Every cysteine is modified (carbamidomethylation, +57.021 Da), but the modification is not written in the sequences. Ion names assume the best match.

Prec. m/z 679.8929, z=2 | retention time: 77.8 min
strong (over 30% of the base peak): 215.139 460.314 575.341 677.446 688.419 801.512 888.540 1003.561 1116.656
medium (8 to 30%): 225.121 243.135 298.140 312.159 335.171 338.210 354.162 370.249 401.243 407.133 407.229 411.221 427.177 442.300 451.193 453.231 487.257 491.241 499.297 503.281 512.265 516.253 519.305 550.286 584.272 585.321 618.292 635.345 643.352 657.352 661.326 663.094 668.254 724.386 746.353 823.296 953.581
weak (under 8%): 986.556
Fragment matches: y4 (460.31), y5 (575.34), y6 (688.42), y7 (801.51), y8 (888.54), y9 (1003.56), y10 (1116.66), b2 (243.14), y4-H2O (442.30), y9-NH3 (986.56), b2-H2O (225.12), b3-H2O (338.21), b4-H2O (453.23), a2 (215.14)
Putative peptide: ELLDSILDTIVK
Estimated confidence: near certain, 99%
Alternatives: -
Mods: none; Elemental formula: C61H107N13O21; Monoisotopic mass: 1357.7704 Da; Precursor error: +0.6 ppm; Matched intensity: 53%; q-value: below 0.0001; Order not fixed by the main ion series: E1-L2, T9-K12

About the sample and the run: The sample originates from Arabidopsis thaliana. The sample: extract: IgG bead affinity purification, in-gel tryptic digest. Proteolysis: trypsin. Source instrument: maXis.